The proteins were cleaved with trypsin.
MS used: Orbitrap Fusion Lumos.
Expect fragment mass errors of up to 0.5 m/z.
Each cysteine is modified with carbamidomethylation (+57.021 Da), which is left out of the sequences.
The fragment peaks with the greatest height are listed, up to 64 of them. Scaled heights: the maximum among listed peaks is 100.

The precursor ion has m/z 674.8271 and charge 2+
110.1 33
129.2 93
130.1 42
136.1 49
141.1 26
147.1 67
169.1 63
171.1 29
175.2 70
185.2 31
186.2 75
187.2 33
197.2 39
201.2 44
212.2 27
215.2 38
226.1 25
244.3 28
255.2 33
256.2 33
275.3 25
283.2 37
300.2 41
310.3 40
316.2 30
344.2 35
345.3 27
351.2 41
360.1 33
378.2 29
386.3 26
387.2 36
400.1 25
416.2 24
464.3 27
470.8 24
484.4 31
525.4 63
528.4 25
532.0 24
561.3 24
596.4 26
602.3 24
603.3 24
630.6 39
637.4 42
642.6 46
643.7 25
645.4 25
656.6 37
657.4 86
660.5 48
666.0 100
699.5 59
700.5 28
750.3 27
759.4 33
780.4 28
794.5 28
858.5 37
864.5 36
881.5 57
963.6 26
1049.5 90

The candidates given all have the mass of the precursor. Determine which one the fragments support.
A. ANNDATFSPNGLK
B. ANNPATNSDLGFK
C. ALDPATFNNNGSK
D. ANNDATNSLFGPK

Option B, ANNPATNSDLGFK.

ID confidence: secure
Peaks accounted for:
y1-H2O	129.2
y1	147.1
b2-NH3	169.1
b2	186.2
b3-NH3	283.2
b3	300.2
y3	351.2
y4	464.3
y10(2+)	525.4
y5-H2O	561.3
prec-H2O(2+)	666.0
y7	780.4
y8	881.5
y10	1049.5